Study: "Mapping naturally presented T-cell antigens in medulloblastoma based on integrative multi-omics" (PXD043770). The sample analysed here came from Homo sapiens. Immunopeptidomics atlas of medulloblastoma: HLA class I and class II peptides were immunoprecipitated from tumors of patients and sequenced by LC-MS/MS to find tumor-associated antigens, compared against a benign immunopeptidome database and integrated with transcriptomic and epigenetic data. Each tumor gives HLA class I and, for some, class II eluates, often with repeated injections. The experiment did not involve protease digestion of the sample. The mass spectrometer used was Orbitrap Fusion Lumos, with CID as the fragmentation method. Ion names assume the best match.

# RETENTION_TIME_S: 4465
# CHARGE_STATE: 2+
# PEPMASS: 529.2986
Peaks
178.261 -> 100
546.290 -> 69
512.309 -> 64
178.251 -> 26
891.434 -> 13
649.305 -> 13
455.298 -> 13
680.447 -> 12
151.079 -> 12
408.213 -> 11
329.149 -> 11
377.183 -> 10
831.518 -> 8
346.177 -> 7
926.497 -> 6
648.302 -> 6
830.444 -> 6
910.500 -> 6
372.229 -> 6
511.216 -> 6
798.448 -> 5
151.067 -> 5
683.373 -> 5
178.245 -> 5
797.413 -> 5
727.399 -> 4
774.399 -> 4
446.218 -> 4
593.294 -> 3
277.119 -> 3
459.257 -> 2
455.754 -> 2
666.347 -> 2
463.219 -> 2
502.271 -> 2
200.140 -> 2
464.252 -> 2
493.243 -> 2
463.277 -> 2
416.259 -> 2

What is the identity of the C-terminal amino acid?
Leucine or isoleucine, symbol L/I.

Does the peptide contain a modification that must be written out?
No reportable modification.

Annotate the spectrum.
y5 546.29
b5 512.31
b9 926.50
b7 727.40
y7 774.40
y4 459.26

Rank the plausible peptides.
GLIDISQAQL
Confidence: 98%
Other contenders: -

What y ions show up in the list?
y4, y5 and y7.